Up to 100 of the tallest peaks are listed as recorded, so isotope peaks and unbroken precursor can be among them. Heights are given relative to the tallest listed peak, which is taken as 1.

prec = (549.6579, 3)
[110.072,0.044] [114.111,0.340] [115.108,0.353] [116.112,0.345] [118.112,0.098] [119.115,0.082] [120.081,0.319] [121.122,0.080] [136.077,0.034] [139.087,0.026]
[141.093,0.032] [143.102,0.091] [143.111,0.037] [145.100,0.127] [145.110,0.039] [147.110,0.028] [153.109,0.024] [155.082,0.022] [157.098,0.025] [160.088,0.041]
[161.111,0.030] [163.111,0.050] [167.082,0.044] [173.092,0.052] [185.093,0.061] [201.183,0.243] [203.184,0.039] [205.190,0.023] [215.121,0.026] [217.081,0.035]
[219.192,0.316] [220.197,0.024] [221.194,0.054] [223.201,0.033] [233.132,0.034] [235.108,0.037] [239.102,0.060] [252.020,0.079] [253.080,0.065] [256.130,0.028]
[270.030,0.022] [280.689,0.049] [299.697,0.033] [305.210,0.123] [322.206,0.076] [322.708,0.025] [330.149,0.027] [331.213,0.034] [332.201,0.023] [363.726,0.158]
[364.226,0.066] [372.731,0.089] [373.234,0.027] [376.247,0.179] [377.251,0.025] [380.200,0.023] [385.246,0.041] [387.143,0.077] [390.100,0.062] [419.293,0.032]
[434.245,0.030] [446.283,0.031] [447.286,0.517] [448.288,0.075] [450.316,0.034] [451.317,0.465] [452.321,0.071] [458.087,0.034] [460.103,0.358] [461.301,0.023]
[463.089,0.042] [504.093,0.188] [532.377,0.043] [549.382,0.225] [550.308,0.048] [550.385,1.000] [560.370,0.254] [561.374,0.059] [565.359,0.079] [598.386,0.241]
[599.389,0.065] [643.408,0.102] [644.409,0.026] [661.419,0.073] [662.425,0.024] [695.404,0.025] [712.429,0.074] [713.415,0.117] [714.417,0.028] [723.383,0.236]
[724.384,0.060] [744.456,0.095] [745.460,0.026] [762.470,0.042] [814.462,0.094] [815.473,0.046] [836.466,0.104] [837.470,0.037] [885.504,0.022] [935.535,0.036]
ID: (itraq8)-AAITTATDFK(itraq8)
Match confidence: 99%
Not ruled out: none
Modifications: an iTRAQ 8-plex tag on the N-terminus and an iTRAQ 8-plex tag on K10 | Calculated mass: 1645.9500 Da | Precursor mass error: +1.1 ppm | Bonds covered: 9 of 9 | Neutral mass: 1645.952 Da | Cleavage: one end was not made by the enzyme | Order not shown by the fragments: none
Fragment annotation: 451.317 -> y1, 598.386 -> y2, 299.697 -> y2(2+), 713.415 -> y3, 814.462 -> y4, 885.504 -> y5, 376.247 -> b1, 447.286 -> b2, 560.370 -> b3, 661.419 -> b4, 762.470 -> b5, 695.404 -> y3-18, 434.245 -> y5-18(2+), 643.408 -> b4-18, 744.456 -> b5-18, 419.293 -> a2, 532.377 -> a3, 305.210 -> tag ion, 114.111 -> reporter, 115.108 -> reporter, 116.112 -> reporter, 118.112 -> reporter, 119.115 -> reporter, 121.122 -> reporter, 377.251 -> b1 13C, 448.288 -> b2 13C, 452.321 -> y1 13C, 561.374 -> b3 13C, 599.389 -> y2 13C, 644.409 -> b4-18 13C, 662.425 -> b4 13C, 714.417 -> y3 13C, 745.460 -> b5-18 13C

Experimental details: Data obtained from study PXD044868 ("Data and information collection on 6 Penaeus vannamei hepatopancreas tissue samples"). The analysed material came from Penaeus vannamei. The sample: material: hepatopancreas; treatment: white spot syndrome virus infection; time: 12 h post infection. Protease: trypsin. The experiment used Q Exactive HF as its mass spectrometer.